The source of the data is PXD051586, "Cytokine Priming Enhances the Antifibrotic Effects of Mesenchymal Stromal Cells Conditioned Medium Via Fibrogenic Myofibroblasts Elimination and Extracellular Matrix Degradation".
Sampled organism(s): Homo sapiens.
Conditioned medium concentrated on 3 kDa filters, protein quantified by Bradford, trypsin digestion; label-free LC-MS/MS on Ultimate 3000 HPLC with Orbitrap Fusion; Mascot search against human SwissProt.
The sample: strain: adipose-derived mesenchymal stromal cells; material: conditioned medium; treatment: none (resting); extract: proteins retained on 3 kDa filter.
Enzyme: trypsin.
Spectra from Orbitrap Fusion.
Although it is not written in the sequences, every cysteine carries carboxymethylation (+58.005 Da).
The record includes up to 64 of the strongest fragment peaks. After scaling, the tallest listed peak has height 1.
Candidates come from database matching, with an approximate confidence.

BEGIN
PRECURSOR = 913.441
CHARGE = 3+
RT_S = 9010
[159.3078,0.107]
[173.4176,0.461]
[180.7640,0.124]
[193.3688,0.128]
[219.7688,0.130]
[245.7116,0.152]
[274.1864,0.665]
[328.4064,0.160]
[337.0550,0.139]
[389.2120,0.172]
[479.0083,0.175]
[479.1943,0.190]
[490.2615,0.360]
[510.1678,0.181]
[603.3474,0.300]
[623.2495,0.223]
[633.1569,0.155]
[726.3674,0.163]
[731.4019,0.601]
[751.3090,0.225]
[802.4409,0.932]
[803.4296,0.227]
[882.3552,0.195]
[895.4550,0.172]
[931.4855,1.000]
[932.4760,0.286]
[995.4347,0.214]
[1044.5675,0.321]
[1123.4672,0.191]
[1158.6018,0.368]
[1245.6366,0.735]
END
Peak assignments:
- 274.1864: y2
- 389.2120: y3
- 490.2615: y4
- 603.3474: y5
- 731.4019: y6
- 802.4409: y7
- 931.4855: y8
- 1044.5675: y9
- 1158.6018: y10
- 1245.6366: y11
- 510.1678: b4
- 623.2495: b5
- 751.3090: b6
- 882.3552: b7
- 995.4347: b8
Interpretation: YCGQLQMIQEQISNLEAQITDVR
Posterior probability: 0.99
Explained intensity: 69%
Cleavages seen: 15 of 22
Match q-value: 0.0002
Neutral mass: 2737.301 Da
Residues whose order the peaks leave open: Y1-Q4, Q9-I12, V22-R23